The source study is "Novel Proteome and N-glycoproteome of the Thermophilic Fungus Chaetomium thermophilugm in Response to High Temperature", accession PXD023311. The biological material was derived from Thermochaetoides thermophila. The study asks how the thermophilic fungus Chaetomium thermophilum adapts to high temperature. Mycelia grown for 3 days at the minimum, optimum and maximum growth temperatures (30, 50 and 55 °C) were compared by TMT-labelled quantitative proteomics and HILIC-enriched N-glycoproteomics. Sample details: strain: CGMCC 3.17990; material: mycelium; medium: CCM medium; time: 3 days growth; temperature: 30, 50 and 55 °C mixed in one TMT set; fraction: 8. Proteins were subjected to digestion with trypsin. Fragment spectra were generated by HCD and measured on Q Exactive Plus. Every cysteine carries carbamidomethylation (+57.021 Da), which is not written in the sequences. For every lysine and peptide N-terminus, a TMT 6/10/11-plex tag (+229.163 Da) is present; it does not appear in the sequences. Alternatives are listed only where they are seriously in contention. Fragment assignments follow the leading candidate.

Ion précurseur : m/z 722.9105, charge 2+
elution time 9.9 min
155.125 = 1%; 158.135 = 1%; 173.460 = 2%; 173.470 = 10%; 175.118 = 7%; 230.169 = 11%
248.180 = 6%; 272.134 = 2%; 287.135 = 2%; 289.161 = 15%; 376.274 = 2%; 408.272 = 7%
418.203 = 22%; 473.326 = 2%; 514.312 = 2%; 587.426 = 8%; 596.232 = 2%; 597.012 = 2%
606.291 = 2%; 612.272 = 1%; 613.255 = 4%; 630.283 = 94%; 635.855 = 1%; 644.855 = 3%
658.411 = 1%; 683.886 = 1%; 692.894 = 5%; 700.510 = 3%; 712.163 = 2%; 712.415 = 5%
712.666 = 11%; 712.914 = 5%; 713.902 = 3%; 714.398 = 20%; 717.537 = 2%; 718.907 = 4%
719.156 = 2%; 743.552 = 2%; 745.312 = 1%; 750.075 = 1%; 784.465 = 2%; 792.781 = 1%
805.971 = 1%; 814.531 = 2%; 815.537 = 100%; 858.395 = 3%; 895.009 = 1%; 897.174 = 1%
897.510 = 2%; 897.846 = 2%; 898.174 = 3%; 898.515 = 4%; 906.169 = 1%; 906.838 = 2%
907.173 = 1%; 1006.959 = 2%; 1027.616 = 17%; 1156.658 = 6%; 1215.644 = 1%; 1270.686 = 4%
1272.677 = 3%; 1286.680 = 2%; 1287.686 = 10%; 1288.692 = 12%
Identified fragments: 175.118 -> y1+, 230.169 -> whole tag, 272.134 -> y2-NH3+, 289.161 -> y2+, 418.203 -> y3+, 514.312 -> b5++, 587.426 -> b1+, 612.272 -> y5-H2O+, 613.255 -> y5-NH3+, 630.283 -> y5+, 635.855 -> b7++, 700.510 -> b2+, 713.902 -> prec-H2O++, 714.398 -> prec-NH3++, 745.312 -> y6+, 815.537 -> b3+, 858.395 -> y7+, 1027.616 -> b5+, 1156.658 -> b6+
Candidate peptides:
#1 KIDPDENR, probability 0.99
PTMs: only the fixed ones; Formula: C56[13C]8H107N15[15N]2O20; Explained intensity: 69%; Cleavages seen: 6 of 7; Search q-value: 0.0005; Protein match: V-type proton ATPase subunit a (CTHT_0006730, G0RYH7); Protein positions: 85-92; Measured neutral mass: 1443.806 Da; Order not fixed by the main ion series: P4-D5